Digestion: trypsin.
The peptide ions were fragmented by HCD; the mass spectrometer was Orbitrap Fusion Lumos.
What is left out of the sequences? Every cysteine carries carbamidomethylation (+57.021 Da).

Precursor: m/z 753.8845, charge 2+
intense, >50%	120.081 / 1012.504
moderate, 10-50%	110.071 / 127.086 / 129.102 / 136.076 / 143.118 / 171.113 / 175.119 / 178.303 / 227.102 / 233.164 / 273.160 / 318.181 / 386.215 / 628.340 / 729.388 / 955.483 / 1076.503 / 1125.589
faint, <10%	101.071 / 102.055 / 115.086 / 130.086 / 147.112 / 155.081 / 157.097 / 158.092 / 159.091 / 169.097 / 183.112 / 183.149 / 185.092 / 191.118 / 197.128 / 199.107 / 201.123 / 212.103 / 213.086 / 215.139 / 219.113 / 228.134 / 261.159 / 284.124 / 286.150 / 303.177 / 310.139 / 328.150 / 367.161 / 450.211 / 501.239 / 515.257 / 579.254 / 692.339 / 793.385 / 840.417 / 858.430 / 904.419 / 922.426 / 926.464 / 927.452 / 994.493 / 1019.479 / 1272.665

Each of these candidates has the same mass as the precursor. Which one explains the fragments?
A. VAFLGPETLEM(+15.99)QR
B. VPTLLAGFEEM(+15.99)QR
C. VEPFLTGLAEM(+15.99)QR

Choice A (VAFLGPETLEM(+15.99)QR). Count of matched b and y ions: 11 for A, 5 for B and 4 for C.

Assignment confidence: 99%
Annotated peaks: 101.071: imm. Q, 102.055: imm. E, 120.081: imm. F, 143.118: a2, 158.092: y1-NH3, 171.113: b2, 175.119: y1, 284.124: internal GPE, 286.150: y2-NH3, 303.177: y2, 310.139: internal PET-H2O, 318.181: b3, 328.150: internal PET, 386.215: y3-CH4SO, 450.211: y3, 501.239: y8-H2O++, 515.257: y4-CH4SO, 579.254: y4, 628.340: y5-CH4SO, 692.339: y5, 729.388: y6-CH4SO, 793.385: y6, 858.430: y7-CH4SO, 904.419: y7-H2O, 922.426: y7, 955.483: y8-CH4SO, 1012.504: y9-CH4SO, 1019.479: y8, 1076.503: y9, 1125.589: y10-CH4SO